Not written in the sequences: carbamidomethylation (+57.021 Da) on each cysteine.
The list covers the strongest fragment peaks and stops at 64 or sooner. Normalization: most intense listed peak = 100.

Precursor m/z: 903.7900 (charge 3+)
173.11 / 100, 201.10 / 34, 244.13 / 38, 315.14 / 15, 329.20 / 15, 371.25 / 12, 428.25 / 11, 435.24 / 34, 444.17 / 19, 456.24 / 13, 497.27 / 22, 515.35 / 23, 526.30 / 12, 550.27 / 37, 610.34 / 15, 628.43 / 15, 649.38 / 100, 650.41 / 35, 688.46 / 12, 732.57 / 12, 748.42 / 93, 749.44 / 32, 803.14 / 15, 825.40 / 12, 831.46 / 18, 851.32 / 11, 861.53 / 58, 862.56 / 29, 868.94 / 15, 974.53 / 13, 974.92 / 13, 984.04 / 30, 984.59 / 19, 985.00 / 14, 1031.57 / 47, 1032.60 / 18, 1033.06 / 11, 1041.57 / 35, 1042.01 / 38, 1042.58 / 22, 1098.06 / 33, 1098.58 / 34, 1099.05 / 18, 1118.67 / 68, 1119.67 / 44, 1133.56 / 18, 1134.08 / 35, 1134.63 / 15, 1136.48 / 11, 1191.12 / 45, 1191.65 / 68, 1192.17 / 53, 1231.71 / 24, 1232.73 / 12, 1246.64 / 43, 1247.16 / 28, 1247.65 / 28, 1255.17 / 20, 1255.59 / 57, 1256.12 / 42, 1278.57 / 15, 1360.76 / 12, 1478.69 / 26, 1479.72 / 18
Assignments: 173.11 -> a2; 649.38 -> y6; 748.42 -> y7; 1118.67 -> y11; 861.53 -> y8; 1255.59 -> y23^2+; 1031.57 -> y10; 1191.12 -> y22^2+; 1119.67 -> y11 isotope; 1042.01 -> y19^2+; 550.27 -> y5; 1134.08 -> y21^2+; 650.41 -> y6 isotope; 435.24 -> y4; 201.10 -> b2; 1098.06 -> y20^2+; 749.44 -> y7 isotope; 984.04 -> y18^2+; 862.56 -> y8 isotope; 1478.69 -> b13; 1231.71 -> y12; 515.35 -> b5; 497.27 -> b5-H2O or y14^3+; 444.17 -> b4; 1479.72 -> b13 isotope; 1032.60 -> y10 isotope; 329.20 -> b3; 628.43 -> b6; 610.34 -> b6-H2O; 974.53 -> y9; 1360.76 -> y13; 1232.73 -> y12 isotope; 732.57 -> y20^3+
Leading candidate: SIQDALDYAEDKEISGLLVVDSNSK, very high
PTMs: none; Molecular formula: C116H189N29O45; Error: +3.3 ppm; Explained intensity: 63%; Bond coverage: 16 of 24; Protein match: Inosine-5'-monophosphate dehydrogenase (guaB, A9A5Y7); Protein positions: 104-128; Organism: Nitrosopumilus maritimus; Neutral mass: 2708.348 Da

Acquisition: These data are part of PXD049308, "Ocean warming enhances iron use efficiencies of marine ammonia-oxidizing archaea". The sample was obtained from Nitrosopumilus maritimus SCM1. Sample details: strain: SCM1; material: whole cells; medium: trace metal clean medium with 1 mM ammonia. Digest: trypsin. Instrument: Orbitrap Fusion. Fragments were measured at unit resolution, so match them within 0.5 m/z.